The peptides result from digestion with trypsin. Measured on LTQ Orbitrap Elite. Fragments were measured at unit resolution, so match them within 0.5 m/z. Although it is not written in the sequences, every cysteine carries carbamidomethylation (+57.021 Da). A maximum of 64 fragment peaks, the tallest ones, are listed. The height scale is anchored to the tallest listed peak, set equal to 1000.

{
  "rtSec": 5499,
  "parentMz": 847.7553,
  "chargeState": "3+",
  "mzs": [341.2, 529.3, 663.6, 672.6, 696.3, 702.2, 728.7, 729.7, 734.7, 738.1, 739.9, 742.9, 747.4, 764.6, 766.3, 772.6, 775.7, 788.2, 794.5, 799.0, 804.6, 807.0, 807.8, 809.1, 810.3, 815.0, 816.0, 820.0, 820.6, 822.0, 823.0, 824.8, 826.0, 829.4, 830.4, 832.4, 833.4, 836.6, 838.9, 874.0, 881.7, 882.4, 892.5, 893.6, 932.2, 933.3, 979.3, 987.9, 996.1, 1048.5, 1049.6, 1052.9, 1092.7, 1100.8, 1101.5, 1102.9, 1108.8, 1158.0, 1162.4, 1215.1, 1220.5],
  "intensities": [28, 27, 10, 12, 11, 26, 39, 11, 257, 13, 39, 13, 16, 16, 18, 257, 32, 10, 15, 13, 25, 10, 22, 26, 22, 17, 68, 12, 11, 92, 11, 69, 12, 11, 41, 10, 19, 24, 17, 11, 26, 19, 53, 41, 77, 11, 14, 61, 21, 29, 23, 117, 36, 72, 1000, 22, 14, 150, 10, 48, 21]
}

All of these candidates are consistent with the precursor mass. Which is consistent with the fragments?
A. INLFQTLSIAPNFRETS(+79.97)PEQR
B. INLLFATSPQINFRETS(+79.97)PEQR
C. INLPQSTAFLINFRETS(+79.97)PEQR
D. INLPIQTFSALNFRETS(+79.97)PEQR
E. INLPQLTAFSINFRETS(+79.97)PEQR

Select D (INLPIQTFSALNFRETS(+79.97)PEQR).

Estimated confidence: 0.95
Matched peaks:
- 734.7: y(18)^3
- 1158.0: y(19)^2
- 1052.9: y(17)^2
- 932.2: y(15)^2
- 341.2: b(3)
- 529.3: y(4)
- 881.7: y(14)^2
- 807.8: y(13)^2
- 996.1: y(16)^2